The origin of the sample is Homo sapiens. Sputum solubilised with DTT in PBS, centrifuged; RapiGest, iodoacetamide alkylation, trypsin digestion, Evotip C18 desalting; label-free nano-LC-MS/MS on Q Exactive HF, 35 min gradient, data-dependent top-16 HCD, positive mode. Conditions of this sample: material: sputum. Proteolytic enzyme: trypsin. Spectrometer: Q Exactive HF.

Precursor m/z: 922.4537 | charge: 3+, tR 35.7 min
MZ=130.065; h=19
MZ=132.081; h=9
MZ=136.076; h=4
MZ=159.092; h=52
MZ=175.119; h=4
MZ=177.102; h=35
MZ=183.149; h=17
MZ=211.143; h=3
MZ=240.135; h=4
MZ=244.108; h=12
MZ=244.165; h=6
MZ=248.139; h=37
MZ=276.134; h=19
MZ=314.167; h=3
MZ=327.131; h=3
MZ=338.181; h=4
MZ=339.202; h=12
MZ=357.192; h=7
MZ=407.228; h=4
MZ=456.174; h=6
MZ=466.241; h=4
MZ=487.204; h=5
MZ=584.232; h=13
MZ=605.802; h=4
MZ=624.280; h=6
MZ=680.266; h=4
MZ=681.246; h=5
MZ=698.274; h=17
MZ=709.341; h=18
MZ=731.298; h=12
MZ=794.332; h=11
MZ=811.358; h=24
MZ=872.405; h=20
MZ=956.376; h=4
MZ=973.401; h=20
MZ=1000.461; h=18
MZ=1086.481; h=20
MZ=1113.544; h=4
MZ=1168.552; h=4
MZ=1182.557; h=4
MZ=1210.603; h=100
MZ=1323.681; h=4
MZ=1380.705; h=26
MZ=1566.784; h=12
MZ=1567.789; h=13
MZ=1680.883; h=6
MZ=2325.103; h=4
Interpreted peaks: {"136.076": "Y immonium", "159.092": "W immonium", "175.119": "y1", "177.102": "a1", "183.149": "int LP-CO", "211.143": "int LP", "244.108": "int WG", "248.139": "a2", "276.134": "b2", "327.131": "int PDN", "338.181": "y2", "339.202": "int PLQ", "357.192": "int LWG", "456.174": "int PDNE", "466.241": "y3", "584.232": "int PDNEQ", "605.802": "y9^2", "698.274": "int PDNEQN", "709.341": "y5", "731.298": "b6", "872.405": "y6", "956.376": "b8-NH3", "973.401": "b8", "1000.461": "y7", "1086.481": "b9", "1113.544": "y8", "1210.603": "y9", "1323.681": "y10", "1380.705": "y11", "1566.784": "y12", "1567.789": "y12 13C"}
Proposed sequence: [Carbamidomethyl]-FAPDNEQNILWGLPLQYGWQYR - favoured, 65%
Observed mass: 2764.339 Da